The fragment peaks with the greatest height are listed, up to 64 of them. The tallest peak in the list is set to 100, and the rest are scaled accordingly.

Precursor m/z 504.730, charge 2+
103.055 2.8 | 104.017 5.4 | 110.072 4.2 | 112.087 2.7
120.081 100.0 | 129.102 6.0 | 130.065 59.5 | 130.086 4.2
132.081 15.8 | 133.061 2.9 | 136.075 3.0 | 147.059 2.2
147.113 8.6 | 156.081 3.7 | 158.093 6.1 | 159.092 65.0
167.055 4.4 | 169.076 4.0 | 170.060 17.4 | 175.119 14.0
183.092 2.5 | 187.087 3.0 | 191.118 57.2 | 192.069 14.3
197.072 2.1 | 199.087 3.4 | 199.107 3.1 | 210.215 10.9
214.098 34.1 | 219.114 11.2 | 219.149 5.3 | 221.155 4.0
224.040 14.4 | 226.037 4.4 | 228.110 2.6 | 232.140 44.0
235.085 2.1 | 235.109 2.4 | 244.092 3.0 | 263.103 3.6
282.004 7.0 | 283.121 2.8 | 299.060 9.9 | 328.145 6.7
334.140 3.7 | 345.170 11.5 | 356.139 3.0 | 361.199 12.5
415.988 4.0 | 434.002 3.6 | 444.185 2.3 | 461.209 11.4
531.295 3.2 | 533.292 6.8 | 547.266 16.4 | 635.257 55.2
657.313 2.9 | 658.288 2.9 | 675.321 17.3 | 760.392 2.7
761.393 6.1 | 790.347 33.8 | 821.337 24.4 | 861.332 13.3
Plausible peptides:
* AFDQGEWR [0.99]
Modifications: none; Molecular formula: C45H61N13O14; Theoretical neutral mass: 1007.4461 Da; Matched intensity: 43%; Backbone bonds with an ion: 5 of 7; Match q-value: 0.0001; Order taken from the database: A1-F2, G5-E6
Ion assignments: 112.087 [immonium R-NH3]; 120.081 [immonium F]; 158.093 [y1-NH3]; 159.092 [immonium W]; 175.119 [y1]; 191.118 [a2]; 219.114 [b2]; 235.109 [internal FD-CO]; 244.092 [internal DQ]; 263.103 [internal FD]; 334.140 [b3]; 361.199 [y2]; 444.185 [b4-H2O]; 547.266 [y4]; 657.313 [y5-H2O]; 658.288 [y5-NH3]; 675.321 [y5]; 790.347 [y6]

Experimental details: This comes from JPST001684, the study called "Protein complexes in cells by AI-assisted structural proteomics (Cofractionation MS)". Derived from Bacillus subtilis subsp. subtilis str. 168. Proteolysis: trypsin. Measured on Q Exactive.